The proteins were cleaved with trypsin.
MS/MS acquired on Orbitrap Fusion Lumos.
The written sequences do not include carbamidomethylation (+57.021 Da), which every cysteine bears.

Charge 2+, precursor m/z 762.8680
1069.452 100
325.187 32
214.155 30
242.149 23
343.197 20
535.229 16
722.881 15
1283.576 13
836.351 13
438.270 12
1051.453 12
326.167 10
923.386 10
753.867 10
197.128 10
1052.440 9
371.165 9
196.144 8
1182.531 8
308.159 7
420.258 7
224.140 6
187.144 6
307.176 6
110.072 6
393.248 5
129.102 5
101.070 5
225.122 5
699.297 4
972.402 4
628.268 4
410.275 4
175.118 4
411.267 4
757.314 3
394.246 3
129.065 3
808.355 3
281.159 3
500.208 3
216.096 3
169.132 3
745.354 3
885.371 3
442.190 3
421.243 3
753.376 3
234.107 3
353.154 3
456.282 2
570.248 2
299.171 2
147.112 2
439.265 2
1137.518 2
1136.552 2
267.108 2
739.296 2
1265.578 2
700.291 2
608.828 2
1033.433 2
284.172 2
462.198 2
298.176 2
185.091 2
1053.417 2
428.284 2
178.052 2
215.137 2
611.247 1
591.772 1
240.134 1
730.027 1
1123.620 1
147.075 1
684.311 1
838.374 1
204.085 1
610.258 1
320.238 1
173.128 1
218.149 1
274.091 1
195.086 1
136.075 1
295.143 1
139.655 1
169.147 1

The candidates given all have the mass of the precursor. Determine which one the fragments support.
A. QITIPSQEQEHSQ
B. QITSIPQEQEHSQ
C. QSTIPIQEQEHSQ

A fits best.

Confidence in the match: near certain, 99%
Fragment matches: 101.070 [a1+], 110.072 [immonium H], 129.065 [y1-H2O+], 147.075 [y1+], 185.091 [int PS], 187.144 [int IT-CO], 197.128 [int IT-H2O], 214.155 [a2+], 215.137 [int IT], 216.096 [y2-H2O+], 224.140 [b2-H2O+], 225.122 [b2-NH3+], 234.107 [y2+], 242.149 [b2+], 267.108 [int EH], 298.176 [int IPS], 325.187 [b3-H2O+], 326.167 [b3-NH3+], 343.197 [b3+], 353.154 [y3-H2O+], 371.165 [y3+], 428.284 [a4+], 438.270 [b4-H2O+], 442.190 [int PSQE], 456.282 [b4+], 500.208 [y4+], 535.229 [y9++], 570.248 [int PSQEQ], 591.772 [y10++], 610.258 [y5-H2O+], 611.247 [y5-NH3+], 628.268 [y5+], 699.297 [int PSQEQE], 739.296 [y6-H2O+], 753.867 [precursor-H2O++], 757.314 [y6+], 885.371 [y7+], 972.402 [y8+], 1051.453 [y9-H2O+], 1052.440 [y9-NH3+], 1069.452 [y9+], 1136.552 [b10-H2O+], 1182.531 [y10+], 1265.578 [y11-H2O+], 1283.576 [y11+]